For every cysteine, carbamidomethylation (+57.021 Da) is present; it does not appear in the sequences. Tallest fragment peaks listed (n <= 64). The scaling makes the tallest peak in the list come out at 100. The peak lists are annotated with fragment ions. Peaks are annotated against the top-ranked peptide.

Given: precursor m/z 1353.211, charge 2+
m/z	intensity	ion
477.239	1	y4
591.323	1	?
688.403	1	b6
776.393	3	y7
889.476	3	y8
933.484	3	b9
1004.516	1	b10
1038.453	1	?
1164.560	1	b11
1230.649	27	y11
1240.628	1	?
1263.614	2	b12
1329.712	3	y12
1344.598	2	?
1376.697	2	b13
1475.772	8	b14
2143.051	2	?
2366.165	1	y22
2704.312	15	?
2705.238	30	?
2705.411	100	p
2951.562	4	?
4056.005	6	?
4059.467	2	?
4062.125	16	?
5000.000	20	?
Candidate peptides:
1) LLLGYQGGMACVIVPPFIGEISSQR, probability 90%
Modified residues: only the fixed ones
Formula: C122H197N31O34S2
Share of listed intensity explained: 61%
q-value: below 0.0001
Precursor neutral mass: 2704.407 Da

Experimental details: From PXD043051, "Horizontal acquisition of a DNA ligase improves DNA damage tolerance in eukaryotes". Origin (species): Adineta vaga. Conditions of this sample: material: whole animal soluble protein extract. The protease used was trypsin. Tandem mass spectra were obtained on timsTOF Pro.